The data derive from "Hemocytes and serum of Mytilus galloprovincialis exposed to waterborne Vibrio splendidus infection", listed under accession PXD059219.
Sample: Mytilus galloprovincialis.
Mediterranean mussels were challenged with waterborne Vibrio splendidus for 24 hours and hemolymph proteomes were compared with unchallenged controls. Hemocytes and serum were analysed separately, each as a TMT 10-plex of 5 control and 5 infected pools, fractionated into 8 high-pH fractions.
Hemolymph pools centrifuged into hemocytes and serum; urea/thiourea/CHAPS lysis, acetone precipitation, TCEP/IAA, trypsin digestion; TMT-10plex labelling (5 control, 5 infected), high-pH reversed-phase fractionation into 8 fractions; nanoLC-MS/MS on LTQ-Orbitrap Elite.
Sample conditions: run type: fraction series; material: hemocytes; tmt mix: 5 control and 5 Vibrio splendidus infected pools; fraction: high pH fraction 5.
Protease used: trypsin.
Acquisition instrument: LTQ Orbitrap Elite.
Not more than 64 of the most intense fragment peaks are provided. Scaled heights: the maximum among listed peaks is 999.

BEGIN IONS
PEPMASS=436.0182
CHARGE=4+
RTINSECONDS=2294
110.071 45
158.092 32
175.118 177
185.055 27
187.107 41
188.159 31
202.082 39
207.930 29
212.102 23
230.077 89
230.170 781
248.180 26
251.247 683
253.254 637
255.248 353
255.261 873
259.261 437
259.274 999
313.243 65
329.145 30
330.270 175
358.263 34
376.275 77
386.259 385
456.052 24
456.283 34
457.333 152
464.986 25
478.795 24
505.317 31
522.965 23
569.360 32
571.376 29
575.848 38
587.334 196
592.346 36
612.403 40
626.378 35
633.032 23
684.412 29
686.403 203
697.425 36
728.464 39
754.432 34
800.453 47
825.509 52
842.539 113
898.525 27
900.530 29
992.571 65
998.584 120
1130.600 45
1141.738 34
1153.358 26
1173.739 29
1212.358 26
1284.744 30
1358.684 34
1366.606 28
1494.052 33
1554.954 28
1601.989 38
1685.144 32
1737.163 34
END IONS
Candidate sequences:
  VK[TMT6plex]NDVNPNK[TMT6plex]VR (90%)
Molecular formula: C70[13C]8H135N21[15N]2O21; Precursor mass error: +1.4 ppm; Bond coverage: 6 of 10; From protein: Calponin-homology (CH) domain-containing protein (MGAL_10B092334B, A0A8B6CEG0); Position in protein: 1573-1583; Taxon: Mytilus galloprovincialis
Assignments: 175.12 y1 +R; 842.54 y5; 478.80 y6++ +N; 457.33 b2 +VK[TMT6plex]; 571.38 b3 +N; 686.40 b4 +D; 158.09 y1-NH3; 728.46 y4-NH3; 825.51 y5-NH3; 230.17 whole tag